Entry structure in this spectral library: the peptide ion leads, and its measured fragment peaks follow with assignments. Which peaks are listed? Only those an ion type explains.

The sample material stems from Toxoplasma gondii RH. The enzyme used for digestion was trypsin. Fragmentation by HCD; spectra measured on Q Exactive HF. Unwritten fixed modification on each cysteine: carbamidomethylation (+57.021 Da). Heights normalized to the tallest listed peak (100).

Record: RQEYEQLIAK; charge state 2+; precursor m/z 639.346
m/z 101.071 (23) (Imm-Q)
m/z 102.056 (13) (Imm-E)
m/z 112.087 (10) (Imm-R-17)
m/z 129.103 (70) (y1-18)
m/z 130.087 (35) (y1-17)
m/z 136.076 (25) (Imm-Y)
m/z 147.113 (57) (y1)
m/z 157.134 (13) (int(IA-28))
m/z 185.130 (9) (int(IA))
m/z 200.139 (18) (y2-18)
m/z 218.150 (82) (y2)
m/z 331.234 (14) (y3)
m/z 353.661 (17) (b5^2)
m/z 414.209 (14) (b3)
m/z 417.693 (23) (b6^2)
m/z 474.236 (9) (b7^2)
m/z 577.270 (14) (b4)
m/z 706.317 (32) (b5)
m/z 817.346 (9) (b6-17)
m/z 834.375 (88) (b6)
m/z 919.463 (43) (a7)
m/z 947.461 (100) (b7)
m/z 1032.552 (38) (a8)
m/z 1060.543 (34) (b8)
m/z 1103.573 (16) (y9-18)
m/z 1131.583 (14) (b9)
Conf.: 0.99

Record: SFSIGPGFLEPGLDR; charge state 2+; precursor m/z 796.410
m/z 120.081 (27) (Imm-F)
m/z 127.087 (5) (int(GP-28))
m/z 155.082 (18) (int(GP))
m/z 173.129 (17) (int(SI-28))
m/z 175.119 (34) (y1)
m/z 201.124 (12) (int(SI))
m/z 207.113 (43) (a2)
m/z 212.104 (8) (int(GPG))
m/z 235.108 (39) (b2)
m/z 302.150 (11) (int(PGF))
m/z 304.130 (55) (b3-18)
m/z 322.141 (31) (b3)
m/z 540.274 (9) (y5-17)
m/z 544.278 (6) (int(PGFLE))
m/z 550.790 (11) (y10^2)
m/z 557.306 (100) (y5)
m/z 579.303 (9) (y11^2)
m/z 668.336 (5) (y6-18)
m/z 686.350 (29) (y6)
m/z 799.432 (40) (y7)
m/z 946.508 (17) (y8)
m/z 1003.525 (18) (y9)
m/z 1100.575 (67) (y10)
m/z 1157.599 (89) (y11)
m/z 1270.672 (7) (y12)
m/z 1357.705 (8) (y13)
Conf.: 0.99